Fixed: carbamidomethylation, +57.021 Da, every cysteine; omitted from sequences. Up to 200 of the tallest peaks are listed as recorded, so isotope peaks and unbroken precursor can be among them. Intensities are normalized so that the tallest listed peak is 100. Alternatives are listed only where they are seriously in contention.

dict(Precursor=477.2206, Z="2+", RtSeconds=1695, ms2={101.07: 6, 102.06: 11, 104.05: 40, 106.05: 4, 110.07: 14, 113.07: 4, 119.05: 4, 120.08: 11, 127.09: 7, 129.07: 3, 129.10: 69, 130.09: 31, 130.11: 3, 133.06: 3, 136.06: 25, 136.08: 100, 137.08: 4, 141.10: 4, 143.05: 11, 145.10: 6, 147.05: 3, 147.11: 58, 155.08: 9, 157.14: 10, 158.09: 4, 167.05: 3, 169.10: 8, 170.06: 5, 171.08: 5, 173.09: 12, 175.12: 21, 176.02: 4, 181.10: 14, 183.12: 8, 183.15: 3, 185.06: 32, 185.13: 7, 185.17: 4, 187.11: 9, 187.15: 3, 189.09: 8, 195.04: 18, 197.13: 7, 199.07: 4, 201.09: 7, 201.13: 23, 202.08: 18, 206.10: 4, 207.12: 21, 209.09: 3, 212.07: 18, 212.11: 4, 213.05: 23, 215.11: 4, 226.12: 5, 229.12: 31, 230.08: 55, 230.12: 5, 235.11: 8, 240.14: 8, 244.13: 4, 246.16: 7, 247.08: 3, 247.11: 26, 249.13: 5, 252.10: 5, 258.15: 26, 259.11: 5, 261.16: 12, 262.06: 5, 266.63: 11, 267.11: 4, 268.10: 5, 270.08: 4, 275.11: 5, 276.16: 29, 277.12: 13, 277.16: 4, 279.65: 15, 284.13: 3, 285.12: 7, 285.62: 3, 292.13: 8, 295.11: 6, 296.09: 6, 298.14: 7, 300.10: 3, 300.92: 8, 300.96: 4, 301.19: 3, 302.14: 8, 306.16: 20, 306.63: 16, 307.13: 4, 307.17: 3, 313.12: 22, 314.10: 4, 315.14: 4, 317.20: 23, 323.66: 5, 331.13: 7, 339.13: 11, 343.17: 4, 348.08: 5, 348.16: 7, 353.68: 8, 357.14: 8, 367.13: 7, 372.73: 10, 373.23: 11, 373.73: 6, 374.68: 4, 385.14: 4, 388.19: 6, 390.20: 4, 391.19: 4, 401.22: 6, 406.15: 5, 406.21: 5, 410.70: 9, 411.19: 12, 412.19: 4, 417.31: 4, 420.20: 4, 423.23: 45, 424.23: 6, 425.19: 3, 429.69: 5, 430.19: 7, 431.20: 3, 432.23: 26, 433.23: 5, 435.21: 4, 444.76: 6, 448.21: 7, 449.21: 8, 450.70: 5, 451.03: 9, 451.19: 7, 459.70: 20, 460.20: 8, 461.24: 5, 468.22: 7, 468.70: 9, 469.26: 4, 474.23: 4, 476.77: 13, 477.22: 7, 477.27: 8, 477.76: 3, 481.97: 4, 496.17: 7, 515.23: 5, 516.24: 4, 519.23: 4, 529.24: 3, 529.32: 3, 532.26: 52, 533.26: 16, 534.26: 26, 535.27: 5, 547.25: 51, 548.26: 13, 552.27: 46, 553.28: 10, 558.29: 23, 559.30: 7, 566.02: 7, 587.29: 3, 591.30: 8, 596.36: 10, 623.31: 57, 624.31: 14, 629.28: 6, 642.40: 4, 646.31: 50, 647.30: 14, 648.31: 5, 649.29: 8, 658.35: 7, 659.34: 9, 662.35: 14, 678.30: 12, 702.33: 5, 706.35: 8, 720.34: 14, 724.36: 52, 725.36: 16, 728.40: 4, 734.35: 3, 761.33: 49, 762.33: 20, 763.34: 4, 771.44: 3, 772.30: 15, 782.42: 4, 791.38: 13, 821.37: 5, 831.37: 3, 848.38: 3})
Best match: DNTAEFEK (prob. 0.99)
Modifications: none
Molecular formula: C40H60N10O17
Calculated monoisotopic mass: 952.4138 Da
Bond coverage: 6 of 7
Protein match: ATP-binding cassette domain-containing protein (RAK27_02555, A0AAW9JV58)
Measured neutral mass: 952.427 Da
Residues the ladder does not order: D1-N2
Annotated peaks: 102.06 imm(E), 120.08 imm(F), 129.10 y1-H2O, 130.09 y1-NH3, 130.11 y1-H2O iso1, 147.11 y1, 202.08 a2, 212.07 b2-H2O, 213.05 b2-NH3, 230.08 b2, 258.15 y2-H2O, 276.16 y2, 284.13 internal-TAE-H2O, 302.14 internal-TAE, 313.12 b3-H2O, 314.10 b3-NH3, 331.13 b3, 348.16 internal-AEF, 353.68 y6-H2O++, 385.14 b4-NH3, 410.70 y7-H2O++, 411.19 y7-NH3++, 423.23 y3, 424.23 y3 iso1, 449.21 internal-TAEF, 468.22 precursor-H2O++, 468.70 precursor-NH3++, 534.26 y4-H2O, 535.27 y4-H2O iso1, 552.27 y4, 553.28 y4 iso1, 623.31 y5, 624.31 y5 iso1, 706.35 y6-H2O, 724.36 y6, 725.36 y6 iso1, 821.37 y7-NH3

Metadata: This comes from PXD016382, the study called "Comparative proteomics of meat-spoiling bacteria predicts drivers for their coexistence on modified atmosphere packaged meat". Sample details: material: bacterial cells; medium: meat simulation medium; time: exponential growth phase. Cleavage enzyme: trypsin. The mass spectrometer used was Q Exactive HF-X, with HCD as the fragmentation method.